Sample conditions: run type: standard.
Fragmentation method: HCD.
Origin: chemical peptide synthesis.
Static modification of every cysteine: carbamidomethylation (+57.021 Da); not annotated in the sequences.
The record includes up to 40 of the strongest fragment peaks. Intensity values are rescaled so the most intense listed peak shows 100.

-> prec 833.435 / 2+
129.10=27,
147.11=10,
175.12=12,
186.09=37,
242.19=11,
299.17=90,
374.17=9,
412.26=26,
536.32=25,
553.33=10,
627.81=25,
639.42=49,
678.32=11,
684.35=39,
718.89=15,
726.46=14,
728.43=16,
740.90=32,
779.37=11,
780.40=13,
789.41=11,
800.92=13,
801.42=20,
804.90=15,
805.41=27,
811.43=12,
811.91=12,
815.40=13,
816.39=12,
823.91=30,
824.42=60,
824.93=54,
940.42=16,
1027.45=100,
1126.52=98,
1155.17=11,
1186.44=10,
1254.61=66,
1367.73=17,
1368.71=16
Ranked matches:
1) GQLLKVSCEDTLFR (99%)
Mods: only the fixed ones; Elemental formula: C72H120N20O23S; Monoisotopic mass: 1664.8556 Da; Matched intensity: 70%; Bond coverage: 9 of 13; Measured neutral mass: 1664.855 Da; Order taken from the database: G1-Q2, E9-D10, T11-F13
Peak annotations: 175.12 [y1], 536.32 [y4], 780.40 [y6], 940.42 [y7], 1027.45 [y8], 1126.52 [y9], 1254.61 [y10], 627.81 [y10^2], 684.35 [y11^2], 740.90 [y12^2], 186.09 [b2], 299.17 [b3], 412.26 [b4], 639.42 [b6], 726.46 [b7], 824.42 [precursor-H2O^2], 824.93 [precursor-NH3^2], 242.19 [int LK]